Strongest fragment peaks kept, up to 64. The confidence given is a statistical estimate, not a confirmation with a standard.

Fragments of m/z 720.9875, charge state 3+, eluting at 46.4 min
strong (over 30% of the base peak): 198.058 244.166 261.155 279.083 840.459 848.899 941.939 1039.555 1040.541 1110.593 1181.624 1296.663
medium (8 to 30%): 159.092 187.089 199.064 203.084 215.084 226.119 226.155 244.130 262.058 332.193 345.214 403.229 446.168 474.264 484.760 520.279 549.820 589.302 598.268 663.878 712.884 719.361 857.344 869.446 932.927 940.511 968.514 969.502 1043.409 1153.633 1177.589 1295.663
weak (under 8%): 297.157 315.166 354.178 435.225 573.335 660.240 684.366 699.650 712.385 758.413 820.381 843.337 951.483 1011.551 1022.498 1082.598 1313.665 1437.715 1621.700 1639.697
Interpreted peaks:
244.166,y2 +PK
345.214,y3 +T
840.459,y8
969.502,y9 +E
1040.541,y10 +A
1177.589,y11 +H
589.302,y11²⁺
1437.715,y13 +PY
719.361,y13²⁺
820.381,y15²⁺ +SD
848.899,y16²⁺ +G
941.939,y17²⁺ +W
279.083,b2 +MM(+15.99)
226.155,y2-H2O
951.483,y9-H2O
932.927,y17-H2O²⁺
215.084,b2-CH4SO
660.240,b6-CH4SO
226.119,int(AAT-H2O)
244.130,int(AAT)
354.178,int(PQQ)
446.168,int(WGSD)
159.092,Imm-W
Possible identities: {"MM(+15.99)WGSDPYHAEPQQAATPK": 0.80, "M(+15.99)MWGSDPYHAEPQQAATPK": 0.15}
From protein: Protein PRRC2C (Prrc2c, Q3TLH4)
Protein positions: 781-799
Another precursor seems to contribute: DLDRIAGQVAAANK/2 at m/z 721.39, with y2 261.155, y3 332.193, y4 403.229, y5 474.264, y6 573.335, b6 684.366, y8 758.413, b8 869.446, b9 968.514, b10 1039.555, b11 1110.593, b12 1181.624, b13 1295.663

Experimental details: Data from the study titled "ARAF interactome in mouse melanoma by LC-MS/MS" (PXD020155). This one is from Mus musculus. The sample: strain: NRAS-mutated mouse melanoma cells; material: cultured melanoma cells; medium: HAM F-12 with 10% fetal bovine serum; extract: anti-ARAF immunoprecipitation, on-bead tryptic digest. Proteins were proteolysed with trypsin. Instrument and fragmentation method: Q Exactive HF-X, HCD.